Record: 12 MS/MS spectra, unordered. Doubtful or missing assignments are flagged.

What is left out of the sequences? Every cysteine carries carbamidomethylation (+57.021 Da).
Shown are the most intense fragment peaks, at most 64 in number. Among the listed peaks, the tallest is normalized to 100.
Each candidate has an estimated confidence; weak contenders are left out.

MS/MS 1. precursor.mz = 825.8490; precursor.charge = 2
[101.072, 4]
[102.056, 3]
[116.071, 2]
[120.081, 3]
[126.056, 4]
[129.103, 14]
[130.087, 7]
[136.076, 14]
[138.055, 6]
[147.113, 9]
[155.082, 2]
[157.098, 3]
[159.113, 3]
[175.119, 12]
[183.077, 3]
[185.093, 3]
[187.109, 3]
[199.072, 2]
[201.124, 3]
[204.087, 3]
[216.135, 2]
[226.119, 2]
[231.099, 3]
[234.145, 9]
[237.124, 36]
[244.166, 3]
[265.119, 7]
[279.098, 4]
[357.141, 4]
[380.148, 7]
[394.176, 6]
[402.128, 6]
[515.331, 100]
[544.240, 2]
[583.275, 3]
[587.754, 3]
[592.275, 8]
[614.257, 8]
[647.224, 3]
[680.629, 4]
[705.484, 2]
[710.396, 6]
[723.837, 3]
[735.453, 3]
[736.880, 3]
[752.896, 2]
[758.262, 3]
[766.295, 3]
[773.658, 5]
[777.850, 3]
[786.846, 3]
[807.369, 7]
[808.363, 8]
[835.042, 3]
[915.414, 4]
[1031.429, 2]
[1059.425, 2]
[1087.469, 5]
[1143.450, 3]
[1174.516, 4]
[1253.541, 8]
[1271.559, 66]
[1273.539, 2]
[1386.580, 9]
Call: TYDPSGDSTLPTCSK, carrying a sodium ion in place of a proton (+21.982 Da) at an undetermined site - 0.90
Fragment annotation: 147.11 -> y1 | 234.15 -> y2 | 394.18 -> y3 | 592.28 -> y5 | 1087.47 -> y10 | 544.24 -> y10++ | 1174.52 -> y11 | 587.75 -> y11++ | 1271.56 -> y12 | 1386.58 -> y13 | 265.12 -> b2 | 380.15 -> b3 | 758.26 -> b7 | 1059.43 -> b10 | 129.10 -> y1-H2O | 130.09 -> y1-NH3 | 216.14 -> y2-H2O | 1253.54 -> y12-H2O | 237.12 -> a2 | 1031.43 -> a10 | 157.10 -> internal-PS-CO | 185.09 -> internal-PS | 279.10 -> internal-YD | 357.14 -> internal-DPSG | 136.08 -> Y immonium

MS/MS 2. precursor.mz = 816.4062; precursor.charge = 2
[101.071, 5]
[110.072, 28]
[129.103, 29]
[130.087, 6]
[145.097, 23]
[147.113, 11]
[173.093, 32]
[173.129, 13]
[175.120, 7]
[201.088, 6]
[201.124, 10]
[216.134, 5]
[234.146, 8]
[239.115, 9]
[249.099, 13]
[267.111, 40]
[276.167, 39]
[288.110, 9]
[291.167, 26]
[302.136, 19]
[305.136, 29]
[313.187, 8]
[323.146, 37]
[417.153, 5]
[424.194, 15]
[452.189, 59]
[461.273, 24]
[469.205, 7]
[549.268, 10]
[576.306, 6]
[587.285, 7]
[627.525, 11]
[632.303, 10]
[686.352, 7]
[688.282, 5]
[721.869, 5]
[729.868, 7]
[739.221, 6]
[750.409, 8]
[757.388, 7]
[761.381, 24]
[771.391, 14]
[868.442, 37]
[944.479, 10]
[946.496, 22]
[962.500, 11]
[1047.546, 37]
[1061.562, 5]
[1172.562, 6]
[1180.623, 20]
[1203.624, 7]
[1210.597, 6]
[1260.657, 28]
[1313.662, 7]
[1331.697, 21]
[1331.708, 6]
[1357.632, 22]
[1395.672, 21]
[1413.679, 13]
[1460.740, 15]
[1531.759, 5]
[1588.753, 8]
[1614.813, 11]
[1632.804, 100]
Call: GQHEPSKPPPAGETVT - 0.85
Bond coverage: 5 of 15
Fragment annotation: 771.39 -> y8 | 868.44 -> y9 | 1180.62 -> y12 | 323.15 -> b3 | 452.19 -> b4 | 1413.68 -> b14 | 201.12 -> y2-H2O | 305.14 -> b3-H2O | 1395.67 -> b14-H2O | 424.19 -> a4 | 313.19 -> internal-PSK | 549.27 -> internal-PPPAGE | 101.07 -> Q immonium | 110.07 -> H immonium

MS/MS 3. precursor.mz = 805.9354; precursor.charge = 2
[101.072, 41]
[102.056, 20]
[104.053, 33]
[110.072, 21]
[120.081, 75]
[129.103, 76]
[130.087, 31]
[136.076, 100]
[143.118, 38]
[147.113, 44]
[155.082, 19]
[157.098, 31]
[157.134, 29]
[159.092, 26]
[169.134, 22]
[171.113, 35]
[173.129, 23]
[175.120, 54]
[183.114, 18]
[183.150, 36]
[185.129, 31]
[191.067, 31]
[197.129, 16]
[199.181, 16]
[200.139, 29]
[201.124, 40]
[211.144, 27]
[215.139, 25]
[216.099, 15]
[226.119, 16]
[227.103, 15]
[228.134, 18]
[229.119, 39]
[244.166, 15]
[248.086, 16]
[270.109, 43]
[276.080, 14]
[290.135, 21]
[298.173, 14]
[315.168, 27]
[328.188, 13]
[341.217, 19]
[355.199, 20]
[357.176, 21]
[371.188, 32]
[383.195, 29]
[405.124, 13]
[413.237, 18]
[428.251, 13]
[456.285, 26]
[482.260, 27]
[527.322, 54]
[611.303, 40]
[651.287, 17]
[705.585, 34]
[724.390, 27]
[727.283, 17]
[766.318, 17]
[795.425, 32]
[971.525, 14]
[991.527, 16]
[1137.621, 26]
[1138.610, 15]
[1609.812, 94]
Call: AKDIVPGDIVEIAVGD - 0.70
Fragment annotation: 191.07 -> y2 | 290.14 -> y3 | 200.14 -> b2 | 315.17 -> b3 | 428.25 -> b4 | 527.32 -> b5 | 1137.62 -> b11 | 183.11 -> b2-NH3 | 102.06 -> E immonium

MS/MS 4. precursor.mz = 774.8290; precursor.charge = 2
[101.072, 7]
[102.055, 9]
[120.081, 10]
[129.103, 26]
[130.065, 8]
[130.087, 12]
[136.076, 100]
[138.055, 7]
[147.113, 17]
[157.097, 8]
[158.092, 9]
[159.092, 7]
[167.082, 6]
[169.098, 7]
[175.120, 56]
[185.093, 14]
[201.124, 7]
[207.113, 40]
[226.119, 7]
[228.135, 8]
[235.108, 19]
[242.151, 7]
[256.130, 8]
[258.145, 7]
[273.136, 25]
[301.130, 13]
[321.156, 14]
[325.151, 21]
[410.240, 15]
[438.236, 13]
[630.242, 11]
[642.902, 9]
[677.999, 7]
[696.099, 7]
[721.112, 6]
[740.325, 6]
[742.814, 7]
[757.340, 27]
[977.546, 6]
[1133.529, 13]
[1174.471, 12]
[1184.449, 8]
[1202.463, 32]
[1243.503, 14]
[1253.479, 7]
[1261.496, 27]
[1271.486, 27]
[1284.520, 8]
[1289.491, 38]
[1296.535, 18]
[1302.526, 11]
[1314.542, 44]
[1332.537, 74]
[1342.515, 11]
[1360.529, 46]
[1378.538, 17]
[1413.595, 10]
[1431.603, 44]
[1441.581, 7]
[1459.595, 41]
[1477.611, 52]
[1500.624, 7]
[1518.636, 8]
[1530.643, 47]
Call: YASGSSASLGGPESAVA + a calcium ion in place of two protons (+37.947 Da) (site open) - 0.25
Fragment annotation: 1314.54 -> y15 | 235.11 -> b2 | 1202.46 -> b13 | 1289.49 -> b14 | 1360.53 -> b15 | 1459.60 -> b16 | 242.15 -> y3-H2O | 1296.54 -> y15-H2O | 1184.45 -> b13-H2O | 1271.49 -> b14-H2O | 1342.52 -> b15-H2O | 1441.58 -> b16-H2O | 207.11 -> a2 | 1174.47 -> a13 | 1261.50 -> a14 | 1332.54 -> a15 | 1431.60 -> a16 | 228.14 -> internal-LGG | 258.15 -> internal-SLG | 136.08 -> Y immonium

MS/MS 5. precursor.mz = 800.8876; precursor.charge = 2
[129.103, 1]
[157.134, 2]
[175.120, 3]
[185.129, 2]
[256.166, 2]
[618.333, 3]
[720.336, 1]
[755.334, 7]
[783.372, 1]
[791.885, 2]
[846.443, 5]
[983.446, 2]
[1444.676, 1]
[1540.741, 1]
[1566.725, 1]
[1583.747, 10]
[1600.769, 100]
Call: ALAAAGYDVEKNNSR + a sodium ion in place of a proton (+21.982 Da) (site open) - 0.40
Fragment annotation: 175.12 -> y1 | 846.44 -> y7 | 185.13 -> b2 | 256.17 -> b3 | 755.33 -> b8 | 983.45 -> b10 | 157.13 -> a2 | 791.89 -> prec-H2O++ | 1600.77 -> prec

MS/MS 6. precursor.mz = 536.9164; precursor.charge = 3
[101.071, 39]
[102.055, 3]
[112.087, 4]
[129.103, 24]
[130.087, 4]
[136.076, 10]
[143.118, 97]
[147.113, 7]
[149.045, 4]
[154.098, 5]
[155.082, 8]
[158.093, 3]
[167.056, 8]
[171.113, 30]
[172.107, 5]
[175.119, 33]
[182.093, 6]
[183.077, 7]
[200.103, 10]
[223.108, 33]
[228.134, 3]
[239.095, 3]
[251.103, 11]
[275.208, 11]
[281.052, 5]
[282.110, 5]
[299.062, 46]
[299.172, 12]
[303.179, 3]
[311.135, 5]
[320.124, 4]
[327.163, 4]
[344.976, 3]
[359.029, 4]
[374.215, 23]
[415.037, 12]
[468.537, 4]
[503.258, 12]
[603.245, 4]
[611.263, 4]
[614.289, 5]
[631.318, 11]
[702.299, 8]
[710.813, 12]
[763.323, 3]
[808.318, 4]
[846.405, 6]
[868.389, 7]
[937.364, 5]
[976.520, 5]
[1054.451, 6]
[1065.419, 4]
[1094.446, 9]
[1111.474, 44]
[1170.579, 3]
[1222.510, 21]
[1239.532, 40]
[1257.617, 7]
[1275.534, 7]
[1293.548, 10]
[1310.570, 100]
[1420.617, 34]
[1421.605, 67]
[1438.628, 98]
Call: AVQAQGGESQQEAQR + a sodium ion in place of a proton (+21.982 Da) (site open) - 0.90
Fragment annotation: 175.12 -> y1 | 303.18 -> y2 | 374.22 -> y3 | 503.26 -> y4 | 631.32 -> y5 | 846.41 -> y7 | 1054.45 -> y9 | 1111.47 -> y10 | 1239.53 -> y11 | 1310.57 -> y12 | 1438.63 -> y13 | 171.11 -> b2 | 299.17 -> b3 | 158.09 -> y1-NH3 | 614.29 -> y5-NH3 | 1094.45 -> y10-NH3 | 1222.51 -> y11-NH3 | 611.26 -> y11-H2O++ | 1293.55 -> y12-NH3 | 1420.62 -> y13-H2O | 1421.61 -> y13-NH3 | 710.81 -> y13-H2O++ | 143.12 -> a2 | 172.11 -> internal-QA-CO | 200.10 -> internal-QA | 228.13 -> internal-VQ | 101.07 -> Q immonium | 102.06 -> E immonium | 112.09 -> R-NH3 immonium

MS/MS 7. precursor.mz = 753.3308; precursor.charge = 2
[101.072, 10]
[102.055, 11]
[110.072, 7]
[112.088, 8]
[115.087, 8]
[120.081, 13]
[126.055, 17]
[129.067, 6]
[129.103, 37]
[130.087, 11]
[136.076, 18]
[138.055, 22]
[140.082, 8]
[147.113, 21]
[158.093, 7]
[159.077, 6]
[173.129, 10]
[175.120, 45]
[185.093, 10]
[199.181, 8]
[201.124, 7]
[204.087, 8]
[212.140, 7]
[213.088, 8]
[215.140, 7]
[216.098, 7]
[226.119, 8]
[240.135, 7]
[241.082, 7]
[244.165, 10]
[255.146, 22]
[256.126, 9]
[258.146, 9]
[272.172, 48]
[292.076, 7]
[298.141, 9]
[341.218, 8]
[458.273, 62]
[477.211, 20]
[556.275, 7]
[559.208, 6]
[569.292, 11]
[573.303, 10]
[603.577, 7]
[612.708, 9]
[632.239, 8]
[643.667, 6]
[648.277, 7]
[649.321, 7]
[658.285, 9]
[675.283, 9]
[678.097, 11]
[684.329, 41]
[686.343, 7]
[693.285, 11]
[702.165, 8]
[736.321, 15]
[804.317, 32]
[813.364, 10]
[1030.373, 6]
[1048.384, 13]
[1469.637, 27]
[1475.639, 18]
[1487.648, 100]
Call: SLGPPQGEEDSVPR and a calcium ion in place of two protons (+37.947 Da), position not fixed by the fragments - 0.90
Fragment annotation: 175.12 -> y1 | 272.17 -> y2 | 458.27 -> y4 | 573.30 -> y5 | 201.12 -> b2 | 258.15 -> b3 | 804.32 -> b8 | 1048.38 -> b10 | 158.09 -> y1-NH3 | 255.15 -> y2-NH3 | 556.28 -> y5-NH3 | 684.33 -> y6-H2O | 240.14 -> b3-H2O | 1030.37 -> b10-H2O | 173.13 -> a2 | 101.07 -> Q immonium | 102.06 -> E immonium | 112.09 -> R-NH3 immonium

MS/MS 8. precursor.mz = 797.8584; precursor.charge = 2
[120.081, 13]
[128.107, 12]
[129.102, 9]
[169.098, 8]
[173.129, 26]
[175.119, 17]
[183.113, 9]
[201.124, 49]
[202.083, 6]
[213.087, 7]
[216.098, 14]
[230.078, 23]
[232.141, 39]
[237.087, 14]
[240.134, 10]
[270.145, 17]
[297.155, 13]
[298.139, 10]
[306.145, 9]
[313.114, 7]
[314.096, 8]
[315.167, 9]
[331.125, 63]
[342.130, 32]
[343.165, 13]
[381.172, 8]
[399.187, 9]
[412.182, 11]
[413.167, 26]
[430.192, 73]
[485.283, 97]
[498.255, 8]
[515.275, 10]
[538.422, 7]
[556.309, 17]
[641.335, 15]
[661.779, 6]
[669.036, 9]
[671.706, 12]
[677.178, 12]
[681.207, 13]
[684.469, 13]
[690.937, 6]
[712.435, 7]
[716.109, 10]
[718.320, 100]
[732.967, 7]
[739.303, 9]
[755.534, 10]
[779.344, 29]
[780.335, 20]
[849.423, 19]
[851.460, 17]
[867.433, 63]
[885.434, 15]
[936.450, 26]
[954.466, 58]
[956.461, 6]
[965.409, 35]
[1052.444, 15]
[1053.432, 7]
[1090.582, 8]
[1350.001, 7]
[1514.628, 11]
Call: VTNDISPESS[Phospho]PGVGR - 0.80; or VTNDISPES[Phospho]SPGVGR - 0.20
Fragment annotation (first sequence): 175.12 -> y1 | 232.14 -> y2 | 485.28 -> y5 | 965.41 -> y9 | 1052.44 -> y10 | 201.12 -> b2 | 315.17 -> b3 | 430.19 -> b4 | 641.34 -> y7-H3PO4 | 867.43 -> y9-H3PO4 | 954.47 -> y10-H3PO4 | 183.11 -> b2-H2O | 297.16 -> b3-H2O | 298.14 -> b3-NH3 | 412.18 -> b4-H2O | 413.17 -> b4-NH3 | 173.13 -> a2 | 202.08 -> internal-ND-CO | 216.10 -> internal-TN | 230.08 -> internal-ND | 313.11 -> internal-TND-H2O | 331.13 -> internal-TND

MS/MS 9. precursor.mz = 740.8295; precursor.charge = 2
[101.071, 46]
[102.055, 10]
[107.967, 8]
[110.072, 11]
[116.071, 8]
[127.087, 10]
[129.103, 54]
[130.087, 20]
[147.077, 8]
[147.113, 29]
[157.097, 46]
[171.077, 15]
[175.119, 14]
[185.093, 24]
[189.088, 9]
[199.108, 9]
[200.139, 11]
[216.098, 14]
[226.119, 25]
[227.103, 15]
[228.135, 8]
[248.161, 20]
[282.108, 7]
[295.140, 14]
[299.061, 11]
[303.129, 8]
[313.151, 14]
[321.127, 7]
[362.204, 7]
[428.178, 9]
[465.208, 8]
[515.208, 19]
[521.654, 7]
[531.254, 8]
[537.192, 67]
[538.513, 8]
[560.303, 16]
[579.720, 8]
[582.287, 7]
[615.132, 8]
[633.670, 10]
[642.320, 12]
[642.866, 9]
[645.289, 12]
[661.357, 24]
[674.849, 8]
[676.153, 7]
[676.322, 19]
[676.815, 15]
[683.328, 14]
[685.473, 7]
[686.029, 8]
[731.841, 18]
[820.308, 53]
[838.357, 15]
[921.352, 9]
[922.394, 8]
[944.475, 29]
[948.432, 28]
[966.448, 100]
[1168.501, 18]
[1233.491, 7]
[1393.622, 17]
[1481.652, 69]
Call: SPQSDPADTPTNTK + a sodium ion in place of a proton (+21.982 Da) (site open) - 0.90
Fragment annotation: 147.11 -> y1 | 248.16 -> y2 | 362.20 -> y3 | 560.30 -> y5 | 661.36 -> y6 | 966.45 -> y9 | 1168.50 -> y11 | 1393.62 -> y13 | 185.09 -> b2 | 313.15 -> b3 | 515.21 -> b5 | 820.31 -> b8 | 921.35 -> b9 | 1233.49 -> b12 | 129.10 -> y1-H2O | 130.09 -> y1-NH3 | 948.43 -> y9-H2O | 295.14 -> b3-H2O | 157.10 -> a2 | 199.11 -> internal-TP | 216.10 -> internal-QS | 226.12 -> internal-PQ | 428.18 -> internal-PQSD | 101.07 -> Q immonium

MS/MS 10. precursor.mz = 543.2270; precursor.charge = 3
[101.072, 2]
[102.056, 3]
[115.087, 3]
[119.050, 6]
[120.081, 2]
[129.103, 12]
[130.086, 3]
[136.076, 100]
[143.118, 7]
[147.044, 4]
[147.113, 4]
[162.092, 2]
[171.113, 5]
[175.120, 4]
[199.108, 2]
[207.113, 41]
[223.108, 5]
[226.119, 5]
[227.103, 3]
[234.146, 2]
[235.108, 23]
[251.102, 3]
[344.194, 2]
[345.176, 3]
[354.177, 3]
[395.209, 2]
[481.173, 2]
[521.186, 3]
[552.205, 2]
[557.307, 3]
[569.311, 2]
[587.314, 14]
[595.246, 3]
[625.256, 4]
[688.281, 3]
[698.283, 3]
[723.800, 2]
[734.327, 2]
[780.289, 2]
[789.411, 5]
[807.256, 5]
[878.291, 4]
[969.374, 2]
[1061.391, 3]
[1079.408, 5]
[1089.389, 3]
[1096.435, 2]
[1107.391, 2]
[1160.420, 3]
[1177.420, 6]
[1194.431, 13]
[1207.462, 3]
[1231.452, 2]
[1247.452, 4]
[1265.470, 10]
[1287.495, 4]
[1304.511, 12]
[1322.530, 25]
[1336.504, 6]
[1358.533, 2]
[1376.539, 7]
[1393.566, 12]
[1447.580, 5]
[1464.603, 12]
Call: YAAPEQNNDPQQSK plus a calcium ion in place of two protons (+37.947 Da), site not determined - 0.90
Fragment annotation: 147.11 -> y1 | 234.15 -> y2 | 587.31 -> y5 | 1096.44 -> y9 | 1322.53 -> y11 | 1393.57 -> y12 | 1464.60 -> y13 | 235.11 -> b2 | 129.10 -> y1-H2O | 130.09 -> y1-NH3 | 344.19 -> y3-H2O | 345.18 -> y3-NH3 | 569.31 -> y5-H2O | 1079.41 -> y9-NH3 | 1207.46 -> y10-H2O | 1304.51 -> y11-H2O | 688.28 -> y12-H2O++ | 1447.58 -> y13-NH3 | 723.80 -> y13-H2O++ | 207.11 -> a2 | 199.11 -> internal-PE-CO | 226.12 -> internal-PQ | 227.10 -> internal-PE | 354.18 -> internal-PQQ | 101.07 -> Q immonium | 102.06 -> E immonium | 136.08 -> Y immonium

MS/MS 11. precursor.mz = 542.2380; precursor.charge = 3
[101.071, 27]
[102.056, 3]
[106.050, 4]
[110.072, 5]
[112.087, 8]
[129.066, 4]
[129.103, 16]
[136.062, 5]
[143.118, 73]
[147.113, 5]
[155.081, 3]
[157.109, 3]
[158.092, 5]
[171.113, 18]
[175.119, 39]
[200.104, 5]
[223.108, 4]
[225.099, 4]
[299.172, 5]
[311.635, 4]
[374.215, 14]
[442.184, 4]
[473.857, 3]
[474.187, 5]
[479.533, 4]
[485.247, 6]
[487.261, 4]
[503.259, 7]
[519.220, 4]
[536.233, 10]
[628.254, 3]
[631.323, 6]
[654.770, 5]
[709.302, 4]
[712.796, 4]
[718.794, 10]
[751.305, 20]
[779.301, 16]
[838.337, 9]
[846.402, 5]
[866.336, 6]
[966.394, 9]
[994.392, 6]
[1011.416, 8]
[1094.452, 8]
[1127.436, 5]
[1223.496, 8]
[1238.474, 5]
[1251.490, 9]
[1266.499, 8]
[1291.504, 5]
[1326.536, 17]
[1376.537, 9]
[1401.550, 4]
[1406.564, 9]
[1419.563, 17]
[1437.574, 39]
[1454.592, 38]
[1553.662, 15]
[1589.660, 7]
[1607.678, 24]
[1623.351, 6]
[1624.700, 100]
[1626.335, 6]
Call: AVQAQGGESQQEAQR, carrying a calcium ion in place of two protons (+37.947 Da) at an undetermined site - 0.90
Fragment annotation: 175.12 -> y1 | 374.22 -> y3 | 503.26 -> y4 | 631.32 -> y5 | 846.40 -> y7 | 1127.44 -> y10 | 628.25 -> y11++ | 1326.54 -> y12 | 1454.59 -> y13 | 1553.66 -> y14 | 171.11 -> b2 | 299.17 -> b3 | 779.30 -> b8 | 866.34 -> b9 | 994.39 -> b10 | 1251.49 -> b12 | 157.11 -> y1-H2O | 158.09 -> y1-NH3 | 485.25 -> y4-H2O | 1238.47 -> y11-NH3 | 654.77 -> y12-H2O++ | 1437.57 -> y13-NH3 | 718.79 -> y13-H2O++ | 143.12 -> a2 | 751.31 -> a8 | 838.34 -> a9 | 966.39 -> a10 | 1223.50 -> a12 | 536.23 -> prec-H2O+++ | 1624.70 -> prec | 200.10 -> internal-QA | 101.07 -> Q immonium | 102.06 -> E immonium | 112.09 -> R-NH3 immonium

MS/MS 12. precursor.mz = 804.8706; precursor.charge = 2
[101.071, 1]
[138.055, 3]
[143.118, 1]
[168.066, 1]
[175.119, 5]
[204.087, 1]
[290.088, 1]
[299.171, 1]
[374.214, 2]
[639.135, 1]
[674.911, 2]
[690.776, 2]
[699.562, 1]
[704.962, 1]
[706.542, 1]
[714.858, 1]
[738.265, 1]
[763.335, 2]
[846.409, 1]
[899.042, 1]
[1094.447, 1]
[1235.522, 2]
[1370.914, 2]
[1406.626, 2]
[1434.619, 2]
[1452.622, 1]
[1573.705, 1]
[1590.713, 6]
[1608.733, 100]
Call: AVQAQGGESQQEAQR with a sodium ion in place of a proton (+21.982 Da); the site is not settled - 0.40
Fragment annotation: 175.12 -> y1 | 374.21 -> y3 | 846.41 -> y7 | 299.17 -> b3 | 763.34 -> b8 | 1235.52 -> b12 | 1434.62 -> b14 | 1094.45 -> y10-NH3 | 143.12 -> a2 | 1406.63 -> a14 | 1608.73 -> prec | 101.07 -> Q immonium

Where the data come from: The origin of the sample is Homo sapiens. Proteins were proteolysed with trypsin. The spectra were recorded on Q Exactive. Fragment m/z values are singly charged equivalents where a charge could be assigned, and as recorded otherwise.